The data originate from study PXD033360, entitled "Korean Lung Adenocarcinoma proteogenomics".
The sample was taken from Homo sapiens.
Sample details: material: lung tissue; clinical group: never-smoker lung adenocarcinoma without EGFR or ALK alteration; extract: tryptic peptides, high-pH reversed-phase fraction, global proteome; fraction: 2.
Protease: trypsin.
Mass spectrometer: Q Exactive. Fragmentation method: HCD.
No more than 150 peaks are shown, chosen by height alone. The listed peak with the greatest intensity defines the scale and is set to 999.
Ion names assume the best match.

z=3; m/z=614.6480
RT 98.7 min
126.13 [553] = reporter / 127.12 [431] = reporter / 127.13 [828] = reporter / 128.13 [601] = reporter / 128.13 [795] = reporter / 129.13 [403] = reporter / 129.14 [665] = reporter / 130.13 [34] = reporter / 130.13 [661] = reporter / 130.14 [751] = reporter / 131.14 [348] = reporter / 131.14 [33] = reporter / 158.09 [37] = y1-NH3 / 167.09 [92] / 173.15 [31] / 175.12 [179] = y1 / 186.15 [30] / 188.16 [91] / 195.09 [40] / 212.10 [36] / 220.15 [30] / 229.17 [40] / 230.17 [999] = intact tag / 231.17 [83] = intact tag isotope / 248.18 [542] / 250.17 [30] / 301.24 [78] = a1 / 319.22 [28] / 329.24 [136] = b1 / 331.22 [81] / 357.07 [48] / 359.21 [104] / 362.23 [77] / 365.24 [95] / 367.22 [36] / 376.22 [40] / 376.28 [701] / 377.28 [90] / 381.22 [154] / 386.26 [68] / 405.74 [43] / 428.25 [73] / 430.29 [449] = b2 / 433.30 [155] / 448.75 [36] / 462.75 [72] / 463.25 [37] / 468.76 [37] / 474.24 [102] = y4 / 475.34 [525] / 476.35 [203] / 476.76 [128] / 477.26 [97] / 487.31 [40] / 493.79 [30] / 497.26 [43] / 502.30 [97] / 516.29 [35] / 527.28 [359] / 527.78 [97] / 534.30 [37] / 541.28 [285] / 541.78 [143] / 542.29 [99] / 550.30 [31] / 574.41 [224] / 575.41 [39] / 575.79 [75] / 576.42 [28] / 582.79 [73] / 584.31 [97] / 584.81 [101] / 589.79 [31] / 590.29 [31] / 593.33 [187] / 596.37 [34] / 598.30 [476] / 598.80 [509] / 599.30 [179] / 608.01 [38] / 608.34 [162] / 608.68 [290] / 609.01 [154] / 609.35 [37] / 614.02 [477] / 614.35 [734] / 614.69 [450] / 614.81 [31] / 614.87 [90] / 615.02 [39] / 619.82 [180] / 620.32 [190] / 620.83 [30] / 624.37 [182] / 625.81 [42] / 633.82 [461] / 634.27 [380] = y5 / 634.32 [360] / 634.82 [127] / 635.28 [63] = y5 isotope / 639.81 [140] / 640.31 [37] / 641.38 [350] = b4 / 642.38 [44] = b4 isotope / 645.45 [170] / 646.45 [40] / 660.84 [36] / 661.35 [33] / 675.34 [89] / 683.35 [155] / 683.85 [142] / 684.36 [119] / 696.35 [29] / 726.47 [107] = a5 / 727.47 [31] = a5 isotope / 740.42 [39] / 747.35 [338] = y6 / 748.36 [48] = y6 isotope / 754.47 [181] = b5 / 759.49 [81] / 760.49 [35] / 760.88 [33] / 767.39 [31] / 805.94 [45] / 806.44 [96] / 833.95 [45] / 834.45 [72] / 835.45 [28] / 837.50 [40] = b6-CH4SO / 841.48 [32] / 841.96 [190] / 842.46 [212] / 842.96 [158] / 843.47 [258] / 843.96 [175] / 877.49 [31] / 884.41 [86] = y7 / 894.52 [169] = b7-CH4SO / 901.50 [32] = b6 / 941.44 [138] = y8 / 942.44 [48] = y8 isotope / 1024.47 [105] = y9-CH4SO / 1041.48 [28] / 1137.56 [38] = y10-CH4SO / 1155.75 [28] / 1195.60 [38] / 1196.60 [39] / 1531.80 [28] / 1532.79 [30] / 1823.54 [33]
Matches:
1) (+229.16)-VTPNLM(+15.99)GHLC(+57.02)GNQR (0.99)
Modified residues: a TMT 6/10/11-plex tag on the N-terminus, oxidation on M6 and carbamidomethylation on C10; Molecular formula: C73[13C]4H129N24[15N]O23S2; Explained intensity: 42%; Bonds covered: 10 of 13; Source protein: Extracellular matrix protein 1 (ECM1, Q16610); Protein positions: 417-430; Organism: Homo sapiens; Measured neutral mass: 1840.922 Da